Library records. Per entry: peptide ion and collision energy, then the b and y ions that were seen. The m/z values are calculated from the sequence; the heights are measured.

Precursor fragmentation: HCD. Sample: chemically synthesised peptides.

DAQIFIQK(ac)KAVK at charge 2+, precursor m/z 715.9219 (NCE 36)
x=147.113 y=0.180 <y1>
x=187.071 y=0.530 <b2>
x=246.181 y=0.090 <y2>
x=315.130 y=1.000 <b3>
x=317.218 y=0.120 <y3>
x=428.214 y=0.230 <b4>
x=428.784 y=0.030 <y7^2>
x=445.313 y=0.230 <y4>
x=502.319 y=0.080 <y8^2>
x=558.861 y=0.050 <y9^2>
x=575.282 y=0.080 <b5>
x=615.419 y=0.230 <y5>
x=688.366 y=0.020 <b6>
x=743.477 y=0.270 <y6>
x=856.561 y=0.350 <y7>
x=1003.630 y=0.610 <y8>
x=1116.714 y=0.210 <y9>
x=1185.663 y=0.030 <b10>
x=1244.772 y=0.020 <y10>

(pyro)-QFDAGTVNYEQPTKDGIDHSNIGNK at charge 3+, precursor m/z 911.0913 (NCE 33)
x=131.081 y=0.020 <y2^2>
x=147.113 y=0.110 <y1>
x=259.108 y=0.440 <b2>
x=261.156 y=0.110 <y2>
x=318.177 y=0.330 <y3>
x=374.135 y=1.000 <b3>
x=385.201 y=0.040 <y7^2>
x=431.261 y=0.110 <y4>
x=442.715 y=0.020 <y8^2>
x=445.172 y=0.480 <b4>
x=499.257 y=0.030 <y9^2>
x=502.193 y=0.240 <b5>
x=527.767 y=0.040 <y10^2>
x=545.304 y=0.110 <y5>
x=603.241 y=0.170 <b6>
x=632.336 y=0.170 <y6>
x=649.328 y=0.050 <y12^2>
x=699.852 y=0.020 <y13^2>
x=702.309 y=0.020 <b7>
x=748.379 y=0.170 <y14^2>
x=769.395 y=0.240 <y7>
x=812.408 y=0.020 <y15^2>
x=876.929 y=0.040 <y16^2>
x=884.422 y=0.120 <y8>
x=958.461 y=0.050 <y17^2>
x=979.416 y=0.030 <b9>
x=997.506 y=0.010 <y9>
x=1015.482 y=0.060 <y18^2>
x=1054.528 y=0.110 <y10>
x=1065.016 y=0.030 <y19^2>
x=1144.051 y=0.020 <y21^2>
x=1169.555 y=0.070 <y11>
x=1179.570 y=0.030 <y22^2>
x=1297.650 y=0.030 <y12>
x=1398.697 y=0.020 <y13>
x=1495.750 y=0.140 <y14>

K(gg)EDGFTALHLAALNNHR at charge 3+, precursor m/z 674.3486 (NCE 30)
x=175.119 y=0.190 <y1>
x=312.178 y=0.050 <y2>
x=372.188 y=0.150 <b2>
x=398.215 y=0.040 <y7^2>
x=454.757 y=0.060 <y8^2>
x=487.215 y=0.110 <b3>
x=523.286 y=0.370 <y9^2>
x=540.264 y=0.150 <y4>
x=557.270 y=0.320 <b9^2>
x=579.828 y=0.080 <y10^2>
x=613.812 y=0.150 <b10^2>
x=615.347 y=0.090 <y11^2>
x=649.330 y=0.190 <b11^2>
x=653.348 y=0.220 <y5>
x=665.871 y=0.140 <y12^2>
x=724.385 y=0.470 <y6>
x=739.405 y=0.090 <y13^2>
x=767.916 y=0.330 <y14^2>
x=795.422 y=1.000 <y7>
x=825.429 y=0.950 <y15^2>
x=863.389 y=0.130 <b7>
x=889.950 y=0.430 <y16^2>
x=908.506 y=0.670 <y8>
x=976.473 y=0.320 <b8>
x=1045.565 y=0.270 <y9>
x=1158.649 y=0.060 <y10>

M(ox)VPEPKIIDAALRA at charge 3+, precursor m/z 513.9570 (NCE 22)
x=247.111 y=0.190 <b2>
x=501.314 y=0.010 <y5>
x=534.332 y=0.090 <y10^2>
x=616.341 y=0.030 <y6>
x=647.380 y=1.000 <y12^2>
x=729.425 y=0.020 <y7>
x=1067.657 y=0.010 <y10>

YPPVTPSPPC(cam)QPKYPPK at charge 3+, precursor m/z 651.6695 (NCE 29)
x=147.113 y=0.136 <y1>
x=171.113 y=0.049 <y3^2>
x=244.166 y=0.136 <y2>
x=261.123 y=0.469 <b2>
x=341.218 y=0.642 <y3>
x=358.176 y=0.062 <b3>
x=365.218 y=0.037 <y6^2>
x=429.248 y=0.049 <y7^2>
x=457.245 y=0.062 <b4>
x=504.282 y=0.099 <y4>
x=558.292 y=0.136 <b5>
x=606.316 y=0.938 <y10^2>
x=649.832 y=0.136 <y11^2>
x=698.358 y=0.593 <y12^2>
x=725.363 y=0.198 <b13^2>
x=729.429 y=0.247 <y6>
x=742.377 y=0.123 <b7>
x=748.882 y=0.494 <y13^2>
x=798.416 y=0.074 <y14^2>
x=806.895 y=0.049 <b14^2>
x=846.943 y=1.000 <y15^2>
x=855.421 y=0.037 <b15^2>
x=1017.519 y=0.049 <y8>
x=1114.571 y=0.111 <y9>
x=1211.624 y=0.185 <y10>
x=1395.709 y=0.185 <y12>

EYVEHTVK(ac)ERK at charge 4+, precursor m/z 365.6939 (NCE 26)
x=147.113 y=0.100 <y1>
x=152.111 y=0.140 <y2^2>
x=301.685 y=0.100 <y4^2>
x=303.214 y=0.090 <y2>
x=313.851 y=0.490 <y7^3>
x=356.865 y=0.250 <y8^3>
x=389.888 y=1.000 <y9^3>
x=401.743 y=0.520 <y6^2>
x=432.257 y=0.150 <y3>
x=444.242 y=0.070 <y10^3>
x=470.272 y=0.930 <y7^2>
x=534.793 y=0.740 <y8^2>
x=584.328 y=0.180 <y9^2>
x=602.362 y=0.350 <y4>
x=701.430 y=0.160 <y5>
x=802.478 y=0.280 <y6>

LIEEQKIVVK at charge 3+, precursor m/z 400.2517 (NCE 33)
x=147.113 y=1.000 <y1>
x=227.175 y=0.140 <b2>
x=246.181 y=0.540 <y2>
x=345.250 y=0.330 <y3>
x=356.218 y=0.040 <b3>
x=357.747 y=0.030 <y6^2>
x=458.334 y=0.290 <y4>
x=486.790 y=0.130 <y8^2>
x=543.332 y=0.080 <y9^2>
x=586.429 y=0.260 <y5>
x=714.487 y=0.190 <y6>
x=741.414 y=0.120 <b6>
x=843.530 y=0.270 <y7>
x=854.498 y=0.040 <b7>
x=972.572 y=0.200 <y8>

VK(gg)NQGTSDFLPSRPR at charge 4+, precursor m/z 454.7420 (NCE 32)
x=175.119 y=0.080 <y1>
x=228.632 y=0.020 <b3^2>
x=272.172 y=0.080 <y2>
x=292.661 y=0.020 <b4^2>
x=306.682 y=0.450 <y5^2>
x=321.172 y=0.020 <b5^2>
x=342.214 y=0.070 <b2>
x=363.224 y=0.190 <y6^2>
x=371.696 y=0.010 <b6^2>
x=436.759 y=0.900 <y7^2>
x=454.237 y=0.070 <y12^3>
x=456.257 y=0.160 <b3>
x=494.272 y=0.530 <y8^2>
x=515.305 y=0.030 <y4>
x=537.788 y=1.000 <y9^2>
x=547.950 y=0.090 <b14^3>
x=584.315 y=0.040 <b4>
x=588.312 y=0.320 <y10^2>
x=612.358 y=0.440 <y5>
x=616.823 y=0.260 <y11^2>
x=641.337 y=0.070 <b5>
x=680.852 y=0.030 <y12^2>
x=725.442 y=0.020 <y6>
x=737.873 y=0.030 <y13^2>
x=742.384 y=0.020 <b6>
x=872.510 y=0.030 <y7>

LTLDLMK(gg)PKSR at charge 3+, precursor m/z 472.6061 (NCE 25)
x=215.139 y=0.140 <b2>
x=365.222 y=0.030 <y5^2>
x=430.742 y=0.040 <y6^2>
x=443.250 y=0.020 <b4>
x=487.284 y=0.100 <y7^2>
x=544.798 y=0.290 <y8^2>
x=601.340 y=1.000 <y9^2>
x=651.864 y=0.550 <y10^2>
x=729.437 y=0.040 <y5>
x=860.477 y=0.020 <y6>